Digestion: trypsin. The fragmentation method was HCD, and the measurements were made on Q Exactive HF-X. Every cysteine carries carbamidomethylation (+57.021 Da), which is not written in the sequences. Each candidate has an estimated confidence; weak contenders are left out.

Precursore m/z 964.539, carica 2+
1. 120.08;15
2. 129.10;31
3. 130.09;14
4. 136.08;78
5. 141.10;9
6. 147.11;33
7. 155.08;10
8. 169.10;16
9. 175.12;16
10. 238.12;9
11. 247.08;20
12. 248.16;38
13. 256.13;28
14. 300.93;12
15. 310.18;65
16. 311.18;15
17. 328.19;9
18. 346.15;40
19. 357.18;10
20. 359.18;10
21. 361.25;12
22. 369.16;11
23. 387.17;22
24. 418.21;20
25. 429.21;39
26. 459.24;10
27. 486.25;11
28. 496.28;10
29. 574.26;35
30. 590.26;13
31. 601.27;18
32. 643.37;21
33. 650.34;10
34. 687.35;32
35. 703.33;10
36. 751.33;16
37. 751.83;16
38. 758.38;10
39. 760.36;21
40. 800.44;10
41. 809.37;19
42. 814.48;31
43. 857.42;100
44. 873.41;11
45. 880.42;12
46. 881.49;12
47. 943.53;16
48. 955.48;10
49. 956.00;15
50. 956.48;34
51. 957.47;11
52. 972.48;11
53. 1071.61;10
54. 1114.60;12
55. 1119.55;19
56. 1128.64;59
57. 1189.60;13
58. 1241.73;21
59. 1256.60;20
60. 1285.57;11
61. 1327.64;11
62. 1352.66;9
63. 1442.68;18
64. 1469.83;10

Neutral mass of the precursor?
Computed: 1927.063 Da. Method: (m/z − 1.00728) × 2.

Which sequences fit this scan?
#1 MDVIDLIGKEPENLITK - firm, 99%

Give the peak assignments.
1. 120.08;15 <?>
2. 129.10;31 <y1-H2O>
3. 130.09;14 <y1-NH3>
4. 136.08;78 <?>
5. 141.10;9 <?>
6. 147.11;33 <y1>
7. 155.08;10 <?>
8. 169.10;16 <?>
9. 175.12;16 <?>
10. 238.12;9 <?>
11. 247.08;20 <b2>
12. 248.16;38 <y2>
13. 256.13;28 <?>
14. 300.93;12 <?>
15. 310.18;65 <?>
16. 311.18;15 <?>
17. 328.19;9 <int. DVI>
18. 346.15;40 <b3>
19. 357.18;10 <int. ENL>
20. 359.18;10 <?>
21. 361.25;12 <y3>
22. 369.16;11 <?>
23. 387.17;22 <?>
24. 418.21;20 <?>
25. 429.21;39 <?>
26. 459.24;10 <b4>
27. 486.25;11 <?>
28. 496.28;10 <?>
29. 574.26;35 <b5>
30. 590.26;13 <?>
31. 601.27;18 <?>
32. 643.37;21 <?>
33. 650.34;10 <?>
34. 687.35;32 <b6>
35. 703.33;10 <?>
36. 751.33;16 <?>
37. 751.83;16 <?>
38. 758.38;10 <?>
39. 760.36;21 <?>
40. 800.44;10 <?>
41. 809.37;19 <?>
42. 814.48;31 <y7>
43. 857.42;100 <?>
44. 873.41;11 <?>
45. 880.42;12 <?>
46. 881.49;12 <?>
47. 943.53;16 <y8>
48. 955.48;10 <?>
49. 956.00;15 <?>
50. 956.48;34 <?>
51. 957.47;11 <?>
52. 972.48;11 <?>
53. 1071.61;10 <y9>
54. 1114.60;12 <b10>
55. 1119.55;19 <?>
56. 1128.64;59 <y10>
57. 1189.60;13 <?>
58. 1241.73;21 <y11>
59. 1256.60;20 <?>
60. 1285.57;11 <?>
61. 1327.64;11 <?>
62. 1352.66;9 <?>
63. 1442.68;18 <?>
64. 1469.83;10 <?>
Probable co-eluting peptide: ALQEAHPDVDIYVASLDEKLDENGYIVPGLGDAGDR, 4+, precursor 964.49. Ions: y1 175.12, y4 418.21, y6 590.26, b6 650.34, y9 857.42, b11 1189.60, b12 1352.66